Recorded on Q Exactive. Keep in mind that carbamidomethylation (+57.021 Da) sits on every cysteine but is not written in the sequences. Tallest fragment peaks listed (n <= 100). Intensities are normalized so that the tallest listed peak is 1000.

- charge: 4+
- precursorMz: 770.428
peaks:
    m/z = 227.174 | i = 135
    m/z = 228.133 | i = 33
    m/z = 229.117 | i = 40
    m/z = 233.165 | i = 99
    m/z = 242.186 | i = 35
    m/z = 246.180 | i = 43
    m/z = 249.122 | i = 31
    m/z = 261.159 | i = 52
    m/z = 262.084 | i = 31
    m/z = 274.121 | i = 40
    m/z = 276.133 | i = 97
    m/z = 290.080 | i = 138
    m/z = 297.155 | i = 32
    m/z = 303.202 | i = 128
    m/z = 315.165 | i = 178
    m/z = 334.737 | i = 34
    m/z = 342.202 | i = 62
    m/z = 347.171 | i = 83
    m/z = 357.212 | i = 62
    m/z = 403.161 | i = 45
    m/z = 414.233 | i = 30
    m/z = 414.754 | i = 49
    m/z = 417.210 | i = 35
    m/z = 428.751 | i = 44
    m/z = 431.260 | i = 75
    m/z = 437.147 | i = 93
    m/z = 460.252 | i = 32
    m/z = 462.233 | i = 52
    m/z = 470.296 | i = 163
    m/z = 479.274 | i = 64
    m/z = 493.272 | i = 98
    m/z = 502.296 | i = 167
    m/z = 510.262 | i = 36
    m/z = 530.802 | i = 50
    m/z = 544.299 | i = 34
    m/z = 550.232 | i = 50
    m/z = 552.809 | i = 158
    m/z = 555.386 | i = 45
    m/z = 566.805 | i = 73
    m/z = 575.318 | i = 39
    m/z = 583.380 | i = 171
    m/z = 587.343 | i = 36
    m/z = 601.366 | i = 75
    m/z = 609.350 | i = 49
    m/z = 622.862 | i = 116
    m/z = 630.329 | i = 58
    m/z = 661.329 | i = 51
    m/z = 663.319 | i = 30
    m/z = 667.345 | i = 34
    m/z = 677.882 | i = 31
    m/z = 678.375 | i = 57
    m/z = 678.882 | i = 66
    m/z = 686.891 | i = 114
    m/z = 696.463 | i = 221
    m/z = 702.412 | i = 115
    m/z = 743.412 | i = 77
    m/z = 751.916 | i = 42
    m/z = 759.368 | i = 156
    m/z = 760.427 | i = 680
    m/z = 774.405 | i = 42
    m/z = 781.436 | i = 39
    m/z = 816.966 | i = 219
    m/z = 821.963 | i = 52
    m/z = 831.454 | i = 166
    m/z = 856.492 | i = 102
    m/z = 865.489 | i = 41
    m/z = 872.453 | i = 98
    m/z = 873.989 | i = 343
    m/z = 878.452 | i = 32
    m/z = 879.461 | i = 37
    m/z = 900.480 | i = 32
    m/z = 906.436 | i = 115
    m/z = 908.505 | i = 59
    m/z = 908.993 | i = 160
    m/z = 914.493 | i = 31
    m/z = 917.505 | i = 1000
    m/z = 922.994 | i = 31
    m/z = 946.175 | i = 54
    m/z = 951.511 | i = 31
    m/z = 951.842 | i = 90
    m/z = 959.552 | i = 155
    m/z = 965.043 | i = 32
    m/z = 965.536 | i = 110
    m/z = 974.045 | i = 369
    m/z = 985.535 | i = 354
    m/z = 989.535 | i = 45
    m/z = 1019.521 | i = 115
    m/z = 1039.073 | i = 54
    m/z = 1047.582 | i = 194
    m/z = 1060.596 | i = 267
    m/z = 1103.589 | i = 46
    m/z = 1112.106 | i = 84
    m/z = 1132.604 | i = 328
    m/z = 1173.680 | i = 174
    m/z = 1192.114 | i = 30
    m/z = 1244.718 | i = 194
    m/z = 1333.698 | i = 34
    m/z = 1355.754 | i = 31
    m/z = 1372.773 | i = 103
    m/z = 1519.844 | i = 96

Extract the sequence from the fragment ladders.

The precursor ion (m/z 770.428, charge 4+) has a neutral mass of 3077.683 Da.

y series from the C-terminal end, starting value H2O + H+ (19.018):
y2 246.180: +227.162 = a gap that fits K + V (order open)
y3 303.202: +57.022 = G
y4 431.260: +128.058 = Q
y5 502.296: +71.036 = A
y6 601.366: +99.070 = V
y7 702.412: +101.046 = T
y8 831.454: +129.042 = E
y9 959.552: +128.098 = K
y10 1060.596: +101.044 = T
y11 1173.680: +113.084 = L/I
y12 1244.718: +71.038 = A
y13 1372.773: +128.055 = Q
y14 1519.844: +147.071 = F
Last y ion to MH+: 1558.85 = a gap of unknown composition

b series, reading in from the N-terminus, initial value a proton (1.007):
b2 227.174: +226.167 = a mass that would fit L/I + L/I
b4 470.296: +243.122 = a gap that fits D + K, or R + S (order open)
b5 583.380: +113.084 = L/I
b6 696.463: +113.083 = L/I
b7 856.492: +160.029 = C(+57.02)
b8 985.535: +129.043 = E
b9 1132.604: +147.069 = F

Given the precursor mass, the b ion at 1132.604 and the y ion at 1519.844 break bonds that are 427.25 apart: a gap of unknown composition

What the steps support is <226.167><243.122>LLCEF<427.25>FQALTKETVAQG<227.162>; they leave the rest open. L stands for leucine or isoleucine, which have the same mass.

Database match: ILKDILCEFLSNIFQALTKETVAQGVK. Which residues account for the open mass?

- IL: calculated 226.168, observed 226.167
- KD: calculated 243.122, observed 243.122
- LSNI: calculated 427.243, observed 427.25
- VK: calculated 227.163, observed 227.162
The peptide's calculated mass is 3077.683 Da.

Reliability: confident
Interpreted peaks: 246.180 = y2, 303.202 = y3, 431.260 = y4, 502.296 = y5, 601.366 = y6, 702.412 = y7, 831.454 = y8, 959.552 = y9, 1060.596 = y10, 530.802 = y10++, 1173.680 = y11, 587.343 = y11++, 1244.718 = y12, 622.862 = y12++, 1372.773 = y13, 686.891 = y13++, 1519.844 = y14, 760.427 = y14++, 816.966 = y15++, 873.989 = y16++, 917.505 = y17++, 974.045 = y18++, 1047.582 = y19++, 1112.106 = y20++, 1192.114 = y21++, 951.511 = y25+++, 227.174 = b2, 470.296 = b4, 583.380 = b5, 696.463 = b6, 856.492 = b7, 428.751 = b7++, 985.535 = b8, 493.272 = b8++, 1132.604 = b9, 566.805 = b9++, 414.233 = y4-NH3, 1355.754 = y13-NH3, 677.882 = y13-H2O++, 678.375 = y13-NH3++, 751.916 = y14-NH3++, 908.505 = y17-H2O++, 965.043 = y18-H2O++, 965.536 = y18-NH3++, 1039.073 = y19-NH3++, 1103.589 = y20-NH3++, 908.993 = b15-H2O++, 555.386 = a5, 228.133 = internal-NI, 229.117 = internal-DI, 233.165 = internal-FL-CO, 242.186 = internal-LK, 261.159 = internal-FL, 262.084 = internal-CE-CO, 274.121 = internal-LC, 276.133 = internal-FQ, 290.080 = internal-CE, 297.155 = internal-LSN-H2O, 315.165 = internal-LSN, 342.202 = internal-DIL, 347.171 = internal-FQA, 357.212 = internal-LKD, 403.161 = internal-LCE, 437.147 = internal-CEF, 460.252 = internal-IFQA, 462.233 = internal-FLSN, 550.232 = internal-LCEF, 678.882 = y13-NH3++ M+1, 951.842 = y25+++ M+1